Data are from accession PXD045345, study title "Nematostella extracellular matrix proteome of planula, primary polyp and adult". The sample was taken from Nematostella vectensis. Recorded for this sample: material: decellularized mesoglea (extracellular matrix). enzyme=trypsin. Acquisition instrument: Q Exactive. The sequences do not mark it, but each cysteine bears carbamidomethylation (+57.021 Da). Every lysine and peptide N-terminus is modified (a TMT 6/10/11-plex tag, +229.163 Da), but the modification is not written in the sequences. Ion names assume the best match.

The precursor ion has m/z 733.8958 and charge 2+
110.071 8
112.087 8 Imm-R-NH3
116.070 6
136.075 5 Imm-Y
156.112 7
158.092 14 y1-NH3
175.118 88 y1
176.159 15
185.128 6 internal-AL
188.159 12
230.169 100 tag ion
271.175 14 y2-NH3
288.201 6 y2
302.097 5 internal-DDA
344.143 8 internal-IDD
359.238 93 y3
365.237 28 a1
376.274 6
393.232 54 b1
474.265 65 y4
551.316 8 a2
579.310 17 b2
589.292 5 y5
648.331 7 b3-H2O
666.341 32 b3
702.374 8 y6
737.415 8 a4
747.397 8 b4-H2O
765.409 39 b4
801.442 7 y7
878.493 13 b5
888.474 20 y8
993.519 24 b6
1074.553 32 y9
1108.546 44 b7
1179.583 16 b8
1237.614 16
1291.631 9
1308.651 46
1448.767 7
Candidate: YWSVIDDALR (very strong)
Modifications: only the fixed ones
Chemical formula: C65[13C]4H104N15[15N]O19
Calculated mass: 1465.7768 Da
Precursor error: +0.2 ppm
Explained intensity: 86%
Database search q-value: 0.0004
Protein match: PLD phosphodiesterase domain-containing protein (NEMVEDRAFT_v1g96298, A7RWQ4)
Order not shown by the fragments: none